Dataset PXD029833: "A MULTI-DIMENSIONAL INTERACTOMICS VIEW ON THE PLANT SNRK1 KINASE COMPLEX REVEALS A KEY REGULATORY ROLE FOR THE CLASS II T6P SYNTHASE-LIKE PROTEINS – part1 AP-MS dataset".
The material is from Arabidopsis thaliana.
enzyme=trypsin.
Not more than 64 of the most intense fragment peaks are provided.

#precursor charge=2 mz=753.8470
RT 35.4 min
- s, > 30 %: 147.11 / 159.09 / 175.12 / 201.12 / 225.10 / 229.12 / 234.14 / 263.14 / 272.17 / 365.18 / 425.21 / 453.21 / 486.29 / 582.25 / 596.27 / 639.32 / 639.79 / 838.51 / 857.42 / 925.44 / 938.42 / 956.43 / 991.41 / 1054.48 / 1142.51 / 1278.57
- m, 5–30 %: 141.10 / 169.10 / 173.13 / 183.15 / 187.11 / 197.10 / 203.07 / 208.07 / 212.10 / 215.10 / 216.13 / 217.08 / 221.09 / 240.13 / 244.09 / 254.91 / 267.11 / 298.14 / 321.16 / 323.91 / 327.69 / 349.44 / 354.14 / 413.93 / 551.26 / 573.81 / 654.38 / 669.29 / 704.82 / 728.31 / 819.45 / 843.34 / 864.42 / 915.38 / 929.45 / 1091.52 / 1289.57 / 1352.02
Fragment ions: 147.11 (y1), 234.14 (y2), 365.18 (y3), 551.26 (y4), 925.44 (y8), 1054.48 (y9), 596.27 (y10^2), 1278.57 (y11), 639.79 (y11^2), 229.12 (b2), 453.21 (b4), 582.25 (b5), 669.29 (b6), 843.34 (b8), 956.43 (b9), 1142.51 (b10), 216.13 (y2-H2O), 298.14 (b3-H2O), 938.42 (b9-H2O), 201.12 (a2), 425.21 (a4), 197.10 (int SH-CO), 217.08 (int ES), 225.10 (int SH), 267.11 (int HE), 354.14 (int ESH), 159.09 (imm. W)
Likeliest peptide: VESHESSSLWMSK - confident
Molecular formula: C64H99N17O23S
Precursor mass error: -1.7 ppm
Backbone bonds with an ion: 10 of 12
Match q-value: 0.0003
Observed mass: 1505.679 Da